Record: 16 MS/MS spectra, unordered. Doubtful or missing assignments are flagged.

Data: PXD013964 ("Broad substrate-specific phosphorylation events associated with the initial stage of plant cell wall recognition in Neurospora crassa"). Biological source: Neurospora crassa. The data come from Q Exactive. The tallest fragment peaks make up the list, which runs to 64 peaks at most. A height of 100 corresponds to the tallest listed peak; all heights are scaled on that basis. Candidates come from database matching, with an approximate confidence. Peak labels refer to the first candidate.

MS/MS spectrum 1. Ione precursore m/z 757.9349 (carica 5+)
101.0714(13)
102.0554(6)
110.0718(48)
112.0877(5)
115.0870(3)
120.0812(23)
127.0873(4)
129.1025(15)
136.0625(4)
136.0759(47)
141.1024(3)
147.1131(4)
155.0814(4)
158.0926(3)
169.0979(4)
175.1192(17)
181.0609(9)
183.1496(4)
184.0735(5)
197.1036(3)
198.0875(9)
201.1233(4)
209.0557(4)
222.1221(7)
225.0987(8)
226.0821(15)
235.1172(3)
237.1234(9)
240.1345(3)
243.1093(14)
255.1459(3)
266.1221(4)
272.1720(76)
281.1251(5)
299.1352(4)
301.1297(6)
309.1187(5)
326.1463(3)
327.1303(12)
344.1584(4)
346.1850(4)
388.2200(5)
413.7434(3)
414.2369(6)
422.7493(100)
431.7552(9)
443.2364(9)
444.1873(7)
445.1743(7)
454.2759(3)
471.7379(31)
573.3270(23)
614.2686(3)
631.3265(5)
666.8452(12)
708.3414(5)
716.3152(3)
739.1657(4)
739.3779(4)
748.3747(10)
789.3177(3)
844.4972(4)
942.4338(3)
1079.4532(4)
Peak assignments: none made
Interpretation: none found

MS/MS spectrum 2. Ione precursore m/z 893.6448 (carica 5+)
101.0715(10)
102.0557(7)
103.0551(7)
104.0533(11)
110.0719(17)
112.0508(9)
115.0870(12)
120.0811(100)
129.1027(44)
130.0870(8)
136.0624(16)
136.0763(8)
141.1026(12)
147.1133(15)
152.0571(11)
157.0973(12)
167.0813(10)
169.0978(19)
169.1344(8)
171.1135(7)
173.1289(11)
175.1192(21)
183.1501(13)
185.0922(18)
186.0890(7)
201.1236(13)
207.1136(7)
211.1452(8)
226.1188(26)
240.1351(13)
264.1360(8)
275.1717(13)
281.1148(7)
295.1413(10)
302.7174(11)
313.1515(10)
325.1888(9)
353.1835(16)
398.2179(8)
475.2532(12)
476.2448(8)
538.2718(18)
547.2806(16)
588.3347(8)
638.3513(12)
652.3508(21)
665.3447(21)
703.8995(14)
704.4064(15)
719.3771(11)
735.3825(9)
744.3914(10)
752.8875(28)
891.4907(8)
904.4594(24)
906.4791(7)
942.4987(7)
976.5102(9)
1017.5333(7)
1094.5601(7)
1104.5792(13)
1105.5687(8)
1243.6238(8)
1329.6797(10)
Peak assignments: none made
Interpretation: none found

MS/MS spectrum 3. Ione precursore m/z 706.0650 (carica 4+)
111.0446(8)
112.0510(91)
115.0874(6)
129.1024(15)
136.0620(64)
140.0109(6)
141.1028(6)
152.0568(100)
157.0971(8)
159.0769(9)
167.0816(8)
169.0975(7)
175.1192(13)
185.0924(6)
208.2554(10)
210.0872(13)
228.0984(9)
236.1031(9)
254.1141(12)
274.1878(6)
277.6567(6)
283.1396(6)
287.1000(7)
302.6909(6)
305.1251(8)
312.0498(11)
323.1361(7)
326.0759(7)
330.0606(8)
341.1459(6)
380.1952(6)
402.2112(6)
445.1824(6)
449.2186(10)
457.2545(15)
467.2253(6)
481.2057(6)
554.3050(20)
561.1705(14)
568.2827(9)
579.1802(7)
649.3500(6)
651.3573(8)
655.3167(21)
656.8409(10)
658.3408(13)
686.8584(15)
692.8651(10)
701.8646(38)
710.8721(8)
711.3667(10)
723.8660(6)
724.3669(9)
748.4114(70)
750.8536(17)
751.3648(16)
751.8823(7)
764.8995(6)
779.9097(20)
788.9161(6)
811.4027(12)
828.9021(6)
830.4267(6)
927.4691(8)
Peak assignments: none made
Interpretation: unknown

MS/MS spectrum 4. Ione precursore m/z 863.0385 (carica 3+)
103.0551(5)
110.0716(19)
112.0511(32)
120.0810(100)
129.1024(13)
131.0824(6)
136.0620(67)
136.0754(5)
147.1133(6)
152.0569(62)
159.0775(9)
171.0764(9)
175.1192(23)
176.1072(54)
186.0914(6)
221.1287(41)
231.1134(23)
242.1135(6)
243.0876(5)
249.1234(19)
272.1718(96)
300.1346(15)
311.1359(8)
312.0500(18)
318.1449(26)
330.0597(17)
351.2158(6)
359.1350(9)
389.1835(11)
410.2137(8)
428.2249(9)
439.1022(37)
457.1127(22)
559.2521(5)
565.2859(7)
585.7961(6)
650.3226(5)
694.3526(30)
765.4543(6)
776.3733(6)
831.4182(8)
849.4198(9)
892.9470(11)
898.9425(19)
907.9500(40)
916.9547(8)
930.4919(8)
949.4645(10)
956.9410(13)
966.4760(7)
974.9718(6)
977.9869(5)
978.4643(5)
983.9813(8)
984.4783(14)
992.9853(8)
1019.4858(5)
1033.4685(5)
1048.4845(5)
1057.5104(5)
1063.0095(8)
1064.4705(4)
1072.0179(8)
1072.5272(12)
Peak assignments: none made
Interpretation: not identified

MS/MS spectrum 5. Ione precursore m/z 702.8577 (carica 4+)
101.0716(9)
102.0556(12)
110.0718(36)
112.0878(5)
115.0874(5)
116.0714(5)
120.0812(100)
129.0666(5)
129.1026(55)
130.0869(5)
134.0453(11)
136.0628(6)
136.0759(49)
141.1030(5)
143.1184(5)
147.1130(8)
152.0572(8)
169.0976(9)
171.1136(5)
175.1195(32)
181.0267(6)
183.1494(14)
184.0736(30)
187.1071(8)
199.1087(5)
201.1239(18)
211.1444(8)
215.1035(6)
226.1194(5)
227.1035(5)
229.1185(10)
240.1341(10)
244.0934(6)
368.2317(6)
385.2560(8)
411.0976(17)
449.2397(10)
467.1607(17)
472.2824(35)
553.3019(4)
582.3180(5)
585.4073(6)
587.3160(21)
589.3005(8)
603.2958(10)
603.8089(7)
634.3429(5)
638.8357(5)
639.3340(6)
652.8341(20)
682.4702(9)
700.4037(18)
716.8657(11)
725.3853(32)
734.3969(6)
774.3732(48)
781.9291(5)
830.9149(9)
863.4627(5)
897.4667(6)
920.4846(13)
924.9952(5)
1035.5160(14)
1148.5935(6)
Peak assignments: [(175.12, "y1 +R"), (385.26, "y3 +PI"), (587.32, "y5 +DS"), (700.40, "y6 +L"), (863.46, "y7 +Y"), (920.48, "y8 +G"), (1035.52, "y9 +D"), (1148.59, "y10 +L"), (634.34, "b5"), (603.30, "b10(2+)"), (652.83, "b11(2+) +V"), (716.87, "b12(2+) +Q"), (774.37, "b13(2+) +D"), (830.91, "b14(2+) +I"), (368.23, "y3-NH3"), (897.47, "b8-H3PO4"), (449.24, "b8-H3PO4(2+)"), (725.39, "b13-H3PO4(2+)"), (781.93, "b14-H3PO4(2+)"), (183.15, "PL-CO internal"), (201.12, "DI-CO internal"), (211.14, "PL internal"), (229.12, "DI internal"), (244.09, "QD internal"), (553.30, "PLVQD internal"), (101.07, "immonium Q"), (112.09, "immonium R-NH3"), (120.08, "immonium F"), (136.08, "immonium Y")]
Interpretation: RFSSRPPS[+79.9663]PLVQDILDGYLDSPIR [90%]
Chemical formula: C122H195N34O40P; Intensity explained: 57%; Order not shown by the fragments: R1-R5, P6-L10, D20-S21, P22-I23

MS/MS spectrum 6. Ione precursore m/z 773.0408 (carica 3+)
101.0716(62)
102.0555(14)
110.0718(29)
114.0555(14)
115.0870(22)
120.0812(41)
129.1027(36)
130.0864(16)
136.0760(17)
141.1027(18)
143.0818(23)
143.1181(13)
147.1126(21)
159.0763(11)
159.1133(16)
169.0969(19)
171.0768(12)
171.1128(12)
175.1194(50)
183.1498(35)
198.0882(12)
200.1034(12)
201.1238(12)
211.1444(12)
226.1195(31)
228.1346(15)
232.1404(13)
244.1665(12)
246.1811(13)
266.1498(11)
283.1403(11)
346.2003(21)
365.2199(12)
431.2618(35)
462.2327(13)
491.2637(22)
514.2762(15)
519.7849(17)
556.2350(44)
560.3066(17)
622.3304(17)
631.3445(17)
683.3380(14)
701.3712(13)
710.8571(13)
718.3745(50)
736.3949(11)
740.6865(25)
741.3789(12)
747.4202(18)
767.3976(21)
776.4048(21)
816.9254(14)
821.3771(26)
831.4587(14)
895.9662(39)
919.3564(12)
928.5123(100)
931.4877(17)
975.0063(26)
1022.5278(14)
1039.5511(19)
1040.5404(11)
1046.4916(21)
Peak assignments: none made
Interpretation: no confident match

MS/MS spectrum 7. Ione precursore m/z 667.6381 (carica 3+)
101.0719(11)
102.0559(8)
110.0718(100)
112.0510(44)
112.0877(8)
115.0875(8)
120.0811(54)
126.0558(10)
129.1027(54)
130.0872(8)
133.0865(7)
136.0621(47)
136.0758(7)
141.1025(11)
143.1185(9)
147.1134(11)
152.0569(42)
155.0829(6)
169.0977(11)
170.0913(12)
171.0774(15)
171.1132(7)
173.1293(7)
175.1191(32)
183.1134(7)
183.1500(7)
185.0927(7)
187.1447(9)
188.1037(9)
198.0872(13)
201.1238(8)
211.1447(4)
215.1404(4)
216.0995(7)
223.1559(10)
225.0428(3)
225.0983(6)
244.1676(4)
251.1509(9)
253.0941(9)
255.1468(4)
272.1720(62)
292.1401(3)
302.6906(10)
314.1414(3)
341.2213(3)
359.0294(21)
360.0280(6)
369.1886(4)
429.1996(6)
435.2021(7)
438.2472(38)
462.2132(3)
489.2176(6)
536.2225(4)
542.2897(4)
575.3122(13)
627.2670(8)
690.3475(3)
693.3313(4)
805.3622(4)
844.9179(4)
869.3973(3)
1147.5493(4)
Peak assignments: none made
Interpretation: not identified

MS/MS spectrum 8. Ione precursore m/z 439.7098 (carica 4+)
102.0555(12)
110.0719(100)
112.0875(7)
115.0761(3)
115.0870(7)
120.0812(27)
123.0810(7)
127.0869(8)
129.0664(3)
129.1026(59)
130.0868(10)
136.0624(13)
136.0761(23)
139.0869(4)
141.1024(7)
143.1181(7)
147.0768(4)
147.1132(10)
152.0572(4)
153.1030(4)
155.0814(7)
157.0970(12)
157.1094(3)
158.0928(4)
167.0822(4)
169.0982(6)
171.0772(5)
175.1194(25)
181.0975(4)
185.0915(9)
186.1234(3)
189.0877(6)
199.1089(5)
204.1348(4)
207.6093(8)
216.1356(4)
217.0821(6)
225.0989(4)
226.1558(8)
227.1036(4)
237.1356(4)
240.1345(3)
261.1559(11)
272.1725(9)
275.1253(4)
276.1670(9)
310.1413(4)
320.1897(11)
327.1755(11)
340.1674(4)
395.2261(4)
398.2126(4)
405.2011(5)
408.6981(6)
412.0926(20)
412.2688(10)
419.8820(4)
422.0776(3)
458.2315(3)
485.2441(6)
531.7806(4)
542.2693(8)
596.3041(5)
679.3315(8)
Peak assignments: [(147.11, "y1 +K"), (204.13, "y2 +G"), (261.16, "y3 +G"), (398.21, "y4 +H"), (485.24, "y5 +S"), (327.18, "y7(2+) +PA"), (185.09, "b2 +SP"), (157.10, "b3(2+) +K"), (596.30, "b6 +GPE"), (129.10, "y1-H2O"), (130.09, "y1-NH3"), (186.12, "y2-H2O"), (531.78, "y11-H3PO4(2+)"), (167.08, "b2-H2O"), (102.06, "immonium E"), (110.07, "immonium H"), (112.09, "immonium R-NH3")]
Interpretation: SPKGPESPRS[+79.9663]PASHGGK [50%] or SPKGPES[+79.9663]PRSPASHGGK [45%]
Too few site-determining ions to place the modification firmly.

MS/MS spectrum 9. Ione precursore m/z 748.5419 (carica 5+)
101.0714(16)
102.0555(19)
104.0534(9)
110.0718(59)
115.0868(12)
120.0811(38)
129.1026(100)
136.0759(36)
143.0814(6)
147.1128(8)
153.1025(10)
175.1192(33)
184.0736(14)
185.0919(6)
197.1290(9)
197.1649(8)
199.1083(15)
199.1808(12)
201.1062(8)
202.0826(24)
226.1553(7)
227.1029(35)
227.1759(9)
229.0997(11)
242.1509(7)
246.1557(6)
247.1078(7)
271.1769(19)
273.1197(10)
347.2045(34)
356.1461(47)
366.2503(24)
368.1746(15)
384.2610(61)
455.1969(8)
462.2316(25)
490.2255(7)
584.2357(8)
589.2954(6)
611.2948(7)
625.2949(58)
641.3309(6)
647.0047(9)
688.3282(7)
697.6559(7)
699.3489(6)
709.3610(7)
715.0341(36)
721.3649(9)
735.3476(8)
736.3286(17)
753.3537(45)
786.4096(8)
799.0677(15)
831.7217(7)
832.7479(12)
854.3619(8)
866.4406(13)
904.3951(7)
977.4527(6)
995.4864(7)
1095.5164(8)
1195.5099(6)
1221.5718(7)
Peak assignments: none made
Interpretation: no confident match

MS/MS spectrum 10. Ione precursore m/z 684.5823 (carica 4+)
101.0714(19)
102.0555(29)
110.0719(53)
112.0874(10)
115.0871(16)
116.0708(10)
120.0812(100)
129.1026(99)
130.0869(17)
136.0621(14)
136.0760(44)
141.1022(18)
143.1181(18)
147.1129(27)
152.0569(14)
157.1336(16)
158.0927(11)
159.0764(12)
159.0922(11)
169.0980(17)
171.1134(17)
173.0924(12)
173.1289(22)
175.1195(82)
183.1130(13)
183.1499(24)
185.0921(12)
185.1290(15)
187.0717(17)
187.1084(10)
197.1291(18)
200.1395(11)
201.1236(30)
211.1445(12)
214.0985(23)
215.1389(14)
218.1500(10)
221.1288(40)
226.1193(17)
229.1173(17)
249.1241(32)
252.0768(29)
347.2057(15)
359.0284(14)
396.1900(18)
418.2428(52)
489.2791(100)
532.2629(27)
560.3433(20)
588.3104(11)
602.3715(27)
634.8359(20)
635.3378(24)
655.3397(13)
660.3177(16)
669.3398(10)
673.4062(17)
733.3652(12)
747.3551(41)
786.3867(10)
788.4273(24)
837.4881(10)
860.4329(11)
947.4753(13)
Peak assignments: none made
Interpretation: unknown

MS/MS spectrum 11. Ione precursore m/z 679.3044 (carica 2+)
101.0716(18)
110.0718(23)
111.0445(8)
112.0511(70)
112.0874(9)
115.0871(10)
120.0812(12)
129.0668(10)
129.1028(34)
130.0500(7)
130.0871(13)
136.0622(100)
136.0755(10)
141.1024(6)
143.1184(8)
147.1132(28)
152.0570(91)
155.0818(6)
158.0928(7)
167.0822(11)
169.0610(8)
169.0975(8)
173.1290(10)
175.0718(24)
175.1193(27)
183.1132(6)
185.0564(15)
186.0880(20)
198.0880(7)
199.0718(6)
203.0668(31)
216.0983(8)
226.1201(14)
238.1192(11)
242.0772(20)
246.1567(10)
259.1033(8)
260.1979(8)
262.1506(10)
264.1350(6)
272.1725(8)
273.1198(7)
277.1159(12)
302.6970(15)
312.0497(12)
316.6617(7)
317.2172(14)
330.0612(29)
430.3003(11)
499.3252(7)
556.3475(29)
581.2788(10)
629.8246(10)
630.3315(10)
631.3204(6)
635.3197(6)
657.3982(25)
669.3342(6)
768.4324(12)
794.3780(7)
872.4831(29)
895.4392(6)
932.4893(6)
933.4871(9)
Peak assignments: [(147.11, "y1 +K"), (260.20, "y2 +L"), (317.22, "y3 +G"), (430.30, "y4 +L"), (203.07, "b2 +DS"), (129.10, "y1-H2O"), (130.09, "y1-NH3"), (499.33, "y5-H3PO4"), (556.35, "y6-H3PO4"), (657.40, "y7-H3PO4"), (872.48, "y9-H3PO4"), (185.06, "b2-H2O"), (242.08, "b3-H2O"), (175.07, "a2"), (273.12, "SGQ internal"), (101.07, "immonium Q")]
Interpretation: DSGQSQTGS[+79.9663]LGLK [95%]
Chemical formula: C51H89N16O25P; Intensity explained: 30%; Order not shown by the fragments: D1-S2, G3-S9

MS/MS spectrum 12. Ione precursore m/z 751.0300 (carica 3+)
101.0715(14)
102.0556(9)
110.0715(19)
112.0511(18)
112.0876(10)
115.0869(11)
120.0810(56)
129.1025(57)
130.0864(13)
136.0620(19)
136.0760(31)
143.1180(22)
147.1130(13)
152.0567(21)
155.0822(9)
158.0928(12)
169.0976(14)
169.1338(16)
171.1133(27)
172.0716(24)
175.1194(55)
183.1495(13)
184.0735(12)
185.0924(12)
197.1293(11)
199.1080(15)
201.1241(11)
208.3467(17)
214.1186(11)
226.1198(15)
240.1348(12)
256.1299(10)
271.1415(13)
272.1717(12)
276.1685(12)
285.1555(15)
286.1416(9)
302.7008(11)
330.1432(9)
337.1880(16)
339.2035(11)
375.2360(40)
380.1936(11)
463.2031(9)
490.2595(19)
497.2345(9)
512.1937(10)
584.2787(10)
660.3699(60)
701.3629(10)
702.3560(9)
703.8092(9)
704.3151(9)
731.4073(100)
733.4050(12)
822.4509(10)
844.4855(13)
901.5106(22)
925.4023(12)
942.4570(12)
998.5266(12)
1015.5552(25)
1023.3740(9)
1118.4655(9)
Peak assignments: none made
Interpretation: none found

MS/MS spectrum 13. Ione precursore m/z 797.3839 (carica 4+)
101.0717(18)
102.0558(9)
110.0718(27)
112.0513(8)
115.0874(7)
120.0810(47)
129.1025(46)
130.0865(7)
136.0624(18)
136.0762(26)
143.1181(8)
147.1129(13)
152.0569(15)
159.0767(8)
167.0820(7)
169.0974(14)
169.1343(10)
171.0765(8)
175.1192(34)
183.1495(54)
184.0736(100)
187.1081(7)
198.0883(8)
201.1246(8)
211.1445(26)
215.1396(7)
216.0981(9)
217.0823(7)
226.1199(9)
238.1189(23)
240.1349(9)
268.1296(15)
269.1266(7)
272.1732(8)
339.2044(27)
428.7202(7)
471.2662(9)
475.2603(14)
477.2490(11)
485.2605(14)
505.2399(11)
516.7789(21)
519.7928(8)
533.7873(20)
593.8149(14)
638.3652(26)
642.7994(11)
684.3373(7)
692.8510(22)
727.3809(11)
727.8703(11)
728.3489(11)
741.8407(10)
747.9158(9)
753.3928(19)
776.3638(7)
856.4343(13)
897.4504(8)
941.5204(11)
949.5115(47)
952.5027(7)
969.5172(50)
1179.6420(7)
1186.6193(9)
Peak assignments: none made
Interpretation: no reliable match

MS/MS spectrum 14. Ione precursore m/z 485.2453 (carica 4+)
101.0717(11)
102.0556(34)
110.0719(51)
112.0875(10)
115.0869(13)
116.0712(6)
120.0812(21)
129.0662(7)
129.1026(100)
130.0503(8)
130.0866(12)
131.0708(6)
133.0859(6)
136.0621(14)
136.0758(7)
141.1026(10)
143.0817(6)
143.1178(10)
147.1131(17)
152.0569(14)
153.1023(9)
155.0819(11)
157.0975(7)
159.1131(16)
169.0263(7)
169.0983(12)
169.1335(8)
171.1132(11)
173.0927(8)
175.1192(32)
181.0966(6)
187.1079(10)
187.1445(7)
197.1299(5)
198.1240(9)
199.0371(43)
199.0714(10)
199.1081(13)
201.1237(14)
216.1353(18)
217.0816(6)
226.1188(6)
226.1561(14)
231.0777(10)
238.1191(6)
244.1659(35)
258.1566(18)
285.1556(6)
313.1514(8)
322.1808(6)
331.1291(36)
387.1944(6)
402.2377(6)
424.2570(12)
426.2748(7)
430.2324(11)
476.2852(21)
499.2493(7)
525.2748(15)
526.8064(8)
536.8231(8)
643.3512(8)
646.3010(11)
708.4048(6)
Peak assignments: none made
Interpretation: unknown

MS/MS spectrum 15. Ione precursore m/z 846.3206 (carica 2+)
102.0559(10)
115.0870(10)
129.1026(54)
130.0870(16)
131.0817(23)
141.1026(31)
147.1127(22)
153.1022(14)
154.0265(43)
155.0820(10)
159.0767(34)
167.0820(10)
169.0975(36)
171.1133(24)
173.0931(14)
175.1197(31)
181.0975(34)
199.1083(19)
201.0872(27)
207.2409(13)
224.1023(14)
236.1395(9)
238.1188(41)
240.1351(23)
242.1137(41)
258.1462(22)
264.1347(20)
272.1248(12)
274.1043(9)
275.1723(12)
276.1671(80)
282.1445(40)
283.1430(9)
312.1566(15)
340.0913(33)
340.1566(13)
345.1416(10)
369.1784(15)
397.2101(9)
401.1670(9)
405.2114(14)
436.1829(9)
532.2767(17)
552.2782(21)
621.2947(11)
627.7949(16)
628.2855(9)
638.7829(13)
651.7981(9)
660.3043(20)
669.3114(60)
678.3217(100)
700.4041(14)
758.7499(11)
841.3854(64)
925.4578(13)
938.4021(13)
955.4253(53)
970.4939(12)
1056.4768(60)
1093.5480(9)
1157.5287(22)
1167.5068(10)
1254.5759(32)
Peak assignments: [(175.12, "y1 +R"), (276.17, "y2 +T"), (405.21, "y3 +E"), (552.28, "y4 +F"), (159.08, "b2 +SA"), (340.09, "b3 +T[+79.9663]"), (621.29, "y5-H3PO4"), (678.32, "y6-H3PO4"), (841.39, "y7-H3PO4"), (955.43, "y8-H3PO4"), (1056.48, "y9-H3PO4"), (1157.53, "y10-H3PO4"), (1254.58, "y11-H3PO4"), (627.79, "y11-H3PO4(2+)"), (242.11, "b3-H3PO4"), (131.08, "a2"), (171.11, "PT-CO internal"), (181.10, "PT-H2O internal"), (199.11, "PT internal"), (436.18, "TNYG internal"), (102.06, "immonium E"), (628.29, "y11-H3PO4(2+) M+1")]
Interpretation: SAT[+79.9663]PTTNYGS[+79.9663]FETR [85%] or S[+79.9663]ATPTTNYGS[+79.9663]FETR [15%]
Too few site-determining ions to place the modification firmly.
Chemical formula: C65H100N18O31P2; Intensity explained: 48%; Order not shown by the fragments: S1-A2, P4-S10

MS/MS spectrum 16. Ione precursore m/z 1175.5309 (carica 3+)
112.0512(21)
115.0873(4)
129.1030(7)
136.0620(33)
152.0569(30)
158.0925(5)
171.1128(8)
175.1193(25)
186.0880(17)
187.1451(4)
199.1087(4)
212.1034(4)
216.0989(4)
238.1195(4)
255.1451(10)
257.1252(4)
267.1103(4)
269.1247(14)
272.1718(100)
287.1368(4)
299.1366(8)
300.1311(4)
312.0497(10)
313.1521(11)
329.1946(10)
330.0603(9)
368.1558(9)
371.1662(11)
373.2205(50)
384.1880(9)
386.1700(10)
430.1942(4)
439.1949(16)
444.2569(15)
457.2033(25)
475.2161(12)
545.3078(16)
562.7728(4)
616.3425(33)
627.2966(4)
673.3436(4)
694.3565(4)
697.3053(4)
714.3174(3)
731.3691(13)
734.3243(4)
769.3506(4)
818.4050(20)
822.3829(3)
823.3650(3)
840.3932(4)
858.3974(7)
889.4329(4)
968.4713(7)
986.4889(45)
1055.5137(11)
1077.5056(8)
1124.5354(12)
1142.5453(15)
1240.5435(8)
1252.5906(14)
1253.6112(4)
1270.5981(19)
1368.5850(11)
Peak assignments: none made
Interpretation: no reliable match